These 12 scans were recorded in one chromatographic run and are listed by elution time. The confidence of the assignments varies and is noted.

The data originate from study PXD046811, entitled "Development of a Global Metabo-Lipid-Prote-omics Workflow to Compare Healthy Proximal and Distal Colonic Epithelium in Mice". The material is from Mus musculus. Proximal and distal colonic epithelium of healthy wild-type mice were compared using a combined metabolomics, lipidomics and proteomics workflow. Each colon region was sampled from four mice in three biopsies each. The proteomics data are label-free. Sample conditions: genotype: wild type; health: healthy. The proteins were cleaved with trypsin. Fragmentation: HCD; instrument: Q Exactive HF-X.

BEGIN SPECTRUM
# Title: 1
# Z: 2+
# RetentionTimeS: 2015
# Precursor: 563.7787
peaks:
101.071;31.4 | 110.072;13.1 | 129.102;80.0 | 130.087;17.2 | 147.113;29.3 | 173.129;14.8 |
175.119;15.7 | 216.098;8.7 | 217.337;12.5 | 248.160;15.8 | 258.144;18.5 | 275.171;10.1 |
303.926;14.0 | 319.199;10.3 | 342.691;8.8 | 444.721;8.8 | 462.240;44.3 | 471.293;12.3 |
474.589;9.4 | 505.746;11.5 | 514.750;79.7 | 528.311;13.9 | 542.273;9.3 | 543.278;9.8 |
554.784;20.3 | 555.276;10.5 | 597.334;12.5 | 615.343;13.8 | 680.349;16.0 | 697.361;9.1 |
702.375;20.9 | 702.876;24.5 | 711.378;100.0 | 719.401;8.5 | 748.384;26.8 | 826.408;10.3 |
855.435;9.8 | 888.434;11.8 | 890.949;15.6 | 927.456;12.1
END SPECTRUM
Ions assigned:
y1 +K	147.11
y2 +Q	275.17
y6	697.36
y7 +E	826.41
y8 +T	927.46
y1-18	129.10
y1-17	130.09
y2-17	258.14
imm. Q	101.07
imm. H	110.07
ID: [Carbamyl]-GVTEAHVDQK (confidence 85%)

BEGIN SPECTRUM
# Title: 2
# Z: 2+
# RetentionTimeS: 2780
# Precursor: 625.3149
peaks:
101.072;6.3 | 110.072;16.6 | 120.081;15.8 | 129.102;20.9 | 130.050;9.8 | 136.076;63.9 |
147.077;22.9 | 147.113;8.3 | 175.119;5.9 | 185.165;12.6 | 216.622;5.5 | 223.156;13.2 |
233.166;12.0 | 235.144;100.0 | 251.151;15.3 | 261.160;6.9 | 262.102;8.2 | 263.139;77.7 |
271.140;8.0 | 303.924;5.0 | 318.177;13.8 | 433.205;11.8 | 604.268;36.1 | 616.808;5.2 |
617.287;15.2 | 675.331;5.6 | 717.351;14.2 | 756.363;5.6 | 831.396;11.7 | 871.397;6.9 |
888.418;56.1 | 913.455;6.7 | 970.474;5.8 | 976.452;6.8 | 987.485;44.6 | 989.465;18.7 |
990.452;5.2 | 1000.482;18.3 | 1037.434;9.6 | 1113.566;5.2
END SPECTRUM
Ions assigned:
y1 +K	147.11
y3 +GN	318.18
y4 +N[Deamidated]	433.21
y6 +GN	604.27
y7 +L	717.35
y8 +N	831.40
y9 +G	888.42
y10 +V	987.49
b2 +VY	263.14
b10	989.47
y1-18	129.10
y9-17	871.40
a2	235.14
internal-VGN	271.14
imm. Y	136.08
ID: VYVGNLGNN[Deamidated]GNK (confidence 98%)

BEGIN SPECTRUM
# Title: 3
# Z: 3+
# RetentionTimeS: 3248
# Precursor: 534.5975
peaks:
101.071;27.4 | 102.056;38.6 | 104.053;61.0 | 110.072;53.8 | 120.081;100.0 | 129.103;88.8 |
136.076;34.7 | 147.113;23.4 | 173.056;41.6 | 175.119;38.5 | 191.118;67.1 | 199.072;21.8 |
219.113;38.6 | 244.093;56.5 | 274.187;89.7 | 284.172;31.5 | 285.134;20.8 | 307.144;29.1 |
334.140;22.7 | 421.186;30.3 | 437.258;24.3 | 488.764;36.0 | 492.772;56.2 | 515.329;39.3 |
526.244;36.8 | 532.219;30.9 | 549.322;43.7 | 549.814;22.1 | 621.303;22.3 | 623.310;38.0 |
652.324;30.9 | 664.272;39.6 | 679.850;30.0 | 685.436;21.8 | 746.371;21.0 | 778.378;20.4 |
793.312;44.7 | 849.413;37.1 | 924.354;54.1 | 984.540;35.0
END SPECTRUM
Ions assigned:
y1 +R	175.12
y2 +V	274.19
y6	746.37
y10^2+	623.31
y11^2+ +L	679.85
b2 +N[Deamidated]G	173.06
b3 +A	244.09
imm. Q	101.07
imm. E	102.06
ID: N[Deamidated]GALDQQKDELDVR (confidence 90%)

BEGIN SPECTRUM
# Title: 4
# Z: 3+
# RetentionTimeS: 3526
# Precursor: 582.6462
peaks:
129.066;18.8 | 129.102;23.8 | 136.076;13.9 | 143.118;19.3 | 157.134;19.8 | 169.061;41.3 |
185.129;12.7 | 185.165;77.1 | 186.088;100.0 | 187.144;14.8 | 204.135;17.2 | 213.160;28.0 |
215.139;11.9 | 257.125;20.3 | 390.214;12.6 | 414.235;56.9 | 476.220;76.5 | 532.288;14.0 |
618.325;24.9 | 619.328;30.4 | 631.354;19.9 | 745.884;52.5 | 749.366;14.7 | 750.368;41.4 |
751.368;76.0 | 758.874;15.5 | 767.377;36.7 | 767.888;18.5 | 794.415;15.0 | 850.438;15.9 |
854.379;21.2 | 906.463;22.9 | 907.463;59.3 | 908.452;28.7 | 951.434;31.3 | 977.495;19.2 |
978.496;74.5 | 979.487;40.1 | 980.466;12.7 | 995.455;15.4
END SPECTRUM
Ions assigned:
y2 +GK	204.14
y3 +W	390.21
y5 +AA	532.29
b2 +VL	213.16
y1-18	129.10
y14-17^2+	758.87
a2	185.17
ID: VLSGEDK[Carbamyl]SNIKAAWGK (confidence 25%); else VLSGEDKSNIK[Carbamyl]AAWGK (confidence 10%)

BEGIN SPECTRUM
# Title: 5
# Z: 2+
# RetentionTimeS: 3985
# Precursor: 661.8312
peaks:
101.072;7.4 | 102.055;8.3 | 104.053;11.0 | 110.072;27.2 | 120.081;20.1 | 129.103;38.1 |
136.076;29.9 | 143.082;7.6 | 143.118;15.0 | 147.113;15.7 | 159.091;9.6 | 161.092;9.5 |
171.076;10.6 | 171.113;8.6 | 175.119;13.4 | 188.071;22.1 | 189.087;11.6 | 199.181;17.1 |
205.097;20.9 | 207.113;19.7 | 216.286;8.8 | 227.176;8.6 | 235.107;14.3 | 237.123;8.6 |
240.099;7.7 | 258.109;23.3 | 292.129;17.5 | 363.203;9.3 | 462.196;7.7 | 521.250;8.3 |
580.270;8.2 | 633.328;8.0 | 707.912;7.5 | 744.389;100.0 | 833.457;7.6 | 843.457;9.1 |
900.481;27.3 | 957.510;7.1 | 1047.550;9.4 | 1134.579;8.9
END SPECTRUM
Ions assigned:
y1 +K	147.11
y7	744.39
y8 +V	843.46
y9 +G	900.48
y10 +F	1047.55
y11 +S	1134.58
b2 +ST	189.09
y1-18	129.10
b2-18	171.08
b3-18	258.11
b5-18	462.20
a2	161.09
internal-FG	205.10
internal-SF-28	207.11
internal-SF	235.11
internal-SFG	292.13
imm. F	120.08
ID: STSFGVPN[Deamidated]ANSIK (confidence 55%); else STSFGVPNAN[Deamidated]SIK (confidence 40%)

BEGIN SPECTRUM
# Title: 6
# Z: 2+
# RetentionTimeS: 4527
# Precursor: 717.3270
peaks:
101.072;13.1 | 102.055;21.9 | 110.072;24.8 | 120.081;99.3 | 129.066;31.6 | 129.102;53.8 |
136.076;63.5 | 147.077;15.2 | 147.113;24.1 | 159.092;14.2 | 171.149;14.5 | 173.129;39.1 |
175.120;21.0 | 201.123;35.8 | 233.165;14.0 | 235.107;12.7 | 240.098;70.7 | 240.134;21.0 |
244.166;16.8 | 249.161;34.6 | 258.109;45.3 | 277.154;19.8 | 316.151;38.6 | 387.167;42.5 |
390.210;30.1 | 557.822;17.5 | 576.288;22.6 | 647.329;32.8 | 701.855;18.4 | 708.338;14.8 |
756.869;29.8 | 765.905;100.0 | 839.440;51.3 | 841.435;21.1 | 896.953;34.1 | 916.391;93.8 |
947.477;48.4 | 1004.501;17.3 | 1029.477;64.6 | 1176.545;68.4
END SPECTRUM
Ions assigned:
y1 +R	175.12
y3 +TN	390.21
y4 +W	576.29
y5 +A	647.33
y8 +DGD[Dehydrated]	916.39
y9 +L	1029.48
y10 +F	1176.55
b2 +EQ	258.11
b2-18	240.10
b3-18	387.17
a1	102.06
imm. Q	101.07
imm. F	120.08
imm. W	159.09
ID: EQFLDGD[Dehydrated]AWTNR (confidence 45%); else EQFLD[Dehydrated]GDAWTNR (confidence 45%)

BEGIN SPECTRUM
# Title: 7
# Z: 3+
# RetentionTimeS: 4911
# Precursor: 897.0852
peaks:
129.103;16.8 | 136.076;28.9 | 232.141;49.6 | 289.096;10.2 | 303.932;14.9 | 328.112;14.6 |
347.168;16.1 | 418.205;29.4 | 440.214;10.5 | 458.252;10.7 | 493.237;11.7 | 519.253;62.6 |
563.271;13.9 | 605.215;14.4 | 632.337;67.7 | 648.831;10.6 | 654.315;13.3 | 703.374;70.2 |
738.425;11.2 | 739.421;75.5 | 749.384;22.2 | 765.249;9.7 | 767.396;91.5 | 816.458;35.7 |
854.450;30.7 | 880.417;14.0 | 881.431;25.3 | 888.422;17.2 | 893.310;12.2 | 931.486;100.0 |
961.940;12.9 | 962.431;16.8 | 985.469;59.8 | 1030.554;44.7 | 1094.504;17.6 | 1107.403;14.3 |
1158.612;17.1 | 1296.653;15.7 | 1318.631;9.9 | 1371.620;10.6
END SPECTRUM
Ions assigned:
y2 +GR	232.14
y3 +D	347.17
y4 +A	418.21
y5 +T	519.25
y6 +L	632.34
y7 +A	703.37
y8 +L	816.46
y9 +D	931.49
y10 +V	1030.55
y11 +Q	1158.61
y17^2+	961.94
b6	654.32
b7 +L	767.40
b10 +PDD	1094.50
b12 +YN	1371.62
b7-18	749.38
internal-C[Carbamidomethyl]Q	289.10
internal-PDD	328.11
internal-PDDYNC[Carbamidomethyl]	765.25
imm. Y	136.08
ID: KSTYSSLPDDYNC[Carbamidomethyl]QVDLALTADGR (confidence 99%)

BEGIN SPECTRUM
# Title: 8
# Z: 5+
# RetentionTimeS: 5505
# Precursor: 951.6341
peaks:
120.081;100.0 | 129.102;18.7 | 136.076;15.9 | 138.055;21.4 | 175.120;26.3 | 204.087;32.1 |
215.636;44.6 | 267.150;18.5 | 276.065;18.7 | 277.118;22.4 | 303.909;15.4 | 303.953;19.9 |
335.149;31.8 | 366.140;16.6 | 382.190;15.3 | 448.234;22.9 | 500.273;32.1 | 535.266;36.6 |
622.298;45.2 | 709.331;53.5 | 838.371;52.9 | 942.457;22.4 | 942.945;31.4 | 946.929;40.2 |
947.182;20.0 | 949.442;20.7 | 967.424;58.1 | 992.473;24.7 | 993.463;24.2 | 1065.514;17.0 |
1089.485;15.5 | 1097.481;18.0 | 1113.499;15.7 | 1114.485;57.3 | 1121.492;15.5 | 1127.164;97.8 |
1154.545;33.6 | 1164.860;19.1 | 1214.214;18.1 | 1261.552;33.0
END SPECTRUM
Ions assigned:
y1 +R	175.12
y2 +C[Carbamidomethyl]	335.15
y3 +L	448.23
y4 +S	535.27
y5 +S	622.30
y6 +S	709.33
y7 +E	838.37
y8 +E	967.42
y9 +F	1114.49
y10 +F	1261.55
b3 +LMH	382.19
b10	1154.55
b25^3+	949.44
b26^3+ +E	992.47
b29^3+ +EC[Carbamidomethyl]D	1127.16
b30^3+ +I	1164.86
internal-C[Carbamidomethyl]D	276.07
internal-FE	277.12
imm. F	120.08
ID: LMHLTSDELNPNPDKEKPAC[Carbamidomethyl]NAQELEEC[Carbamidomethyl]DIFFEESSSLC[Carbamidomethyl]R picked at isotope +1 (confidence 80%)

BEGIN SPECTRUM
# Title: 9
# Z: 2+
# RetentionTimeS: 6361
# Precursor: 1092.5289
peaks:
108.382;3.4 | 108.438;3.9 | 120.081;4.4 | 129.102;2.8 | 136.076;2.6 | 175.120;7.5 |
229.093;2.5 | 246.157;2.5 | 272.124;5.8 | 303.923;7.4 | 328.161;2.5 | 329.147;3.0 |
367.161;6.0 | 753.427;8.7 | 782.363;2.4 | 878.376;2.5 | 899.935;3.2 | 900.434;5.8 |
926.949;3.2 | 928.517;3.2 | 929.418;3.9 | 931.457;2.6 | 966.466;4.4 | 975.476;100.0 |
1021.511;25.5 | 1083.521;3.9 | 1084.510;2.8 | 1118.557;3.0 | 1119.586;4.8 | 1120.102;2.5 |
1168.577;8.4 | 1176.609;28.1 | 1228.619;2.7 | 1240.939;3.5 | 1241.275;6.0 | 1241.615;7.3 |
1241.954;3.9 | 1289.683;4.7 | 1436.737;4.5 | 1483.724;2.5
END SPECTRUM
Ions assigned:
y1 +R	175.12
y8	1021.51
y9 +F	1168.58
y16^2+	926.95
y17^2+ +P	975.48
y17-18^2+	966.47
p-18^2+	1083.52
internal-PPGD	367.16
imm. F	120.08
imm. Y	136.08
ID: FSPPGDTSNLFPGTWYLER (confidence 80%)

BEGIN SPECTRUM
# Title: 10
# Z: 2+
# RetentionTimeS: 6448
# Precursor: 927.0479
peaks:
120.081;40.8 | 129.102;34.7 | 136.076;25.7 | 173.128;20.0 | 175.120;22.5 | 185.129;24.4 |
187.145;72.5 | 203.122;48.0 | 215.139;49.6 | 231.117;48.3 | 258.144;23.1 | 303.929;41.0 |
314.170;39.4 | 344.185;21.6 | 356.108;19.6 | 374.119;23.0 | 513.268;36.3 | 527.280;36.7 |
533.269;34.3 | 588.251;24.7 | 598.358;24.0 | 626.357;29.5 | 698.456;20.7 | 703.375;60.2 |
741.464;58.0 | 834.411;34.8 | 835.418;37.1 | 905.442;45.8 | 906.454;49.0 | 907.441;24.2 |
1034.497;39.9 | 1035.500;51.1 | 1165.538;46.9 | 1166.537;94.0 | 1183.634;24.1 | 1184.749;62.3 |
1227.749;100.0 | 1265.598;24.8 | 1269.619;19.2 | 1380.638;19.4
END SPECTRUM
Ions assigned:
y6	741.46
y10	1227.75
b2 +IA	185.13
b3 +E	314.17
b6 +VGG	527.28
b7 +V	626.36
y1-18	129.10
a7	598.36
imm. Y	136.08
ID: IAEVGGVPYLLPLVNK[Carbamyl]K (confidence 35%)

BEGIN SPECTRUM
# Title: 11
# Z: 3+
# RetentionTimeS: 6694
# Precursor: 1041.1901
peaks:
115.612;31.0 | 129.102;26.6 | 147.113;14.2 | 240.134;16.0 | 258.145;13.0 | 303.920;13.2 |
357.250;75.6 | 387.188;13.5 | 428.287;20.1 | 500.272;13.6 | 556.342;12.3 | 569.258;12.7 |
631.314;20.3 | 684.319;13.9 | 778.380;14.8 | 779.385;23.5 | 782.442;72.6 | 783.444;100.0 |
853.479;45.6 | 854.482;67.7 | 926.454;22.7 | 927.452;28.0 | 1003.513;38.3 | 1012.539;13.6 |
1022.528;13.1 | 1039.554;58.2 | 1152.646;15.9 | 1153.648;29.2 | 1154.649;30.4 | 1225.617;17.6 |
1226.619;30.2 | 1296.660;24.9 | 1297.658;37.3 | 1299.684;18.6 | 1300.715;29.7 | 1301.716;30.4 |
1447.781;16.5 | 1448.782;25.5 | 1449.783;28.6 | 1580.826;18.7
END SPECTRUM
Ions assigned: nothing assigned
ID: no peptide assigned

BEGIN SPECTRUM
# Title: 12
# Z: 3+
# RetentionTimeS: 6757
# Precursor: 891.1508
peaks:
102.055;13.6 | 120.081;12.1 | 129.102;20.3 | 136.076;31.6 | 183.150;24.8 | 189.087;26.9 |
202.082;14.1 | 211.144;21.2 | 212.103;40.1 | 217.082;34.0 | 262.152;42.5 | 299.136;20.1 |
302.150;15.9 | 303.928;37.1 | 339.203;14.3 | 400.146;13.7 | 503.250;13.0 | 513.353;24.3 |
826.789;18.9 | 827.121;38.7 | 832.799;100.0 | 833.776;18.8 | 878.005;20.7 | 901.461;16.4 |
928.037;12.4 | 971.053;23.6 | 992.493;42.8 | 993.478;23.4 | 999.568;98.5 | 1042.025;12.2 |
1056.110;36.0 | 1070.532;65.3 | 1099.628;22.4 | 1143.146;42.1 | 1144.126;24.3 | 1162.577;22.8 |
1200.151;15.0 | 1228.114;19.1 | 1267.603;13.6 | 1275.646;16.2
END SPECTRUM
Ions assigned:
y17^2+	878.01
y19^2+ +SV	971.05
y20^2+ +G	999.57
y21^2+ +L	1056.11
y22^2+ +S	1099.63
y23^2+ +S	1143.15
y24^2+ +N	1200.15
y25^3+ +P	832.80
y1-18	129.10
internal-SPN	299.14
ID: SSPNSSLGSVVNSLSGLKLDNILSGPK picked at isotope +1 (confidence 90%)